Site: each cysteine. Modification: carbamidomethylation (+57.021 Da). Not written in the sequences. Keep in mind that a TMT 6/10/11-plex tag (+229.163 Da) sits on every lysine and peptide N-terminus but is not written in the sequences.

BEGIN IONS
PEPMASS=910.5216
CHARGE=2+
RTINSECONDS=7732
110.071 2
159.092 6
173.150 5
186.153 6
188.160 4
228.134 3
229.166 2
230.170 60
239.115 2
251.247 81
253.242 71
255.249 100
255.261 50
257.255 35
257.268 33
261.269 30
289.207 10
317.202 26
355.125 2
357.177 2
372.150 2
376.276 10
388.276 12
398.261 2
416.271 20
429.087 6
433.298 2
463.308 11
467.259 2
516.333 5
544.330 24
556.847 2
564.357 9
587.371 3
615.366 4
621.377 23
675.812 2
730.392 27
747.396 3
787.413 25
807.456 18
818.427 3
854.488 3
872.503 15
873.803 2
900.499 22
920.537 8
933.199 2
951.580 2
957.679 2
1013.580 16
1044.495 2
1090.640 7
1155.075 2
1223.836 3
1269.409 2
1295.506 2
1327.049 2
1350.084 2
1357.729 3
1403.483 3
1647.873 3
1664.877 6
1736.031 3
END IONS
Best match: SVQADGLLWGTSK
ID confidence: 99%
PTMs: only the fixed ones
Elemental formula: C76[13C]8H136N18[15N]2O24
Share of listed intensity explained: 43%
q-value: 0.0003
Residues whose order the peaks leave open: none
Identified fragments: imm. W = 159.092, tag ion = 230.170, a1 = 289.207, b1 = 317.202, internal-ADGL = 357.177, internal-QADG = 372.150, y1 = 376.276, a2 = 388.276, b2-H2O = 398.261, b2 = 416.271, y2 = 463.308, a3 = 516.333, b3 = 544.330, y3 = 564.357, a4 = 587.371, b4 = 615.366, y4 = 621.377, b5 = 730.392, b6 = 787.413, y5 = 807.456, a7 = 872.503, b7 = 900.499, y6 = 920.537, b8 = 1013.580, y8 = 1090.640, b11 = 1357.729

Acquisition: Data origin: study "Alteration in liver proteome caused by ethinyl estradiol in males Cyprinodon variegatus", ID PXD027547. The sample derives from Cyprinodon variegatus. Recorded for this sample: run type: fraction series; material: liver; sex: male; TMT mix: 5 ethinyl estradiol 100 ng/L pools and 5 solvent control (DMSO) pools; time: 7 days exposure. Digestion protease: trypsin. The instrument in this experiment was LTQ Orbitrap Elite.